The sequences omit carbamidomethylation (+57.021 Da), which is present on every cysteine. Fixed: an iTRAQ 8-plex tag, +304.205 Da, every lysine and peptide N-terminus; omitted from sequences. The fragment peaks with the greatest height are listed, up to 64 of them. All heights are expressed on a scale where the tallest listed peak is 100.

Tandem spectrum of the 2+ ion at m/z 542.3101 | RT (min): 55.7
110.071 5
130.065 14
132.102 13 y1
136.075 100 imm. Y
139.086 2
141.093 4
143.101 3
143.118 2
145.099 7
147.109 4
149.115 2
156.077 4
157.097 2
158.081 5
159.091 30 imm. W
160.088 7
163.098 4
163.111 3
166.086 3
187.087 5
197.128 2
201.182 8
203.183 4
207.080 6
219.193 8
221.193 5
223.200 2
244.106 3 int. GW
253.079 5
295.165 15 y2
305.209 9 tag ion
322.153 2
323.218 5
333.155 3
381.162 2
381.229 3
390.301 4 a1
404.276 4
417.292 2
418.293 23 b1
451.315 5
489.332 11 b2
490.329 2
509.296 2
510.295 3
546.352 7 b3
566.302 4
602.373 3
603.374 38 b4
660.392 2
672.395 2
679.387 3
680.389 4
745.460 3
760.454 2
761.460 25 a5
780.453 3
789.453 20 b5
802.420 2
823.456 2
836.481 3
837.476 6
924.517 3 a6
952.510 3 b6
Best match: LAGGWYL (probable, 95%)
Elemental formula: C46[13C]7H78N11[15N]O12; Calculated monoisotopic mass: 1082.6067 Da; Error: -1.0 ppm; Cleavages seen: 6 of 6; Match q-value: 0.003

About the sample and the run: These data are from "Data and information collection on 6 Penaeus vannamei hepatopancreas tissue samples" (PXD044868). Sampled organism(s): Penaeus vannamei. Sample details: material: hepatopancreas; treatment: white spot syndrome virus infection; time: 12 h post infection. The protein sample was treated with trypsin for digestion. For these measurements the instrument was Q Exactive HF.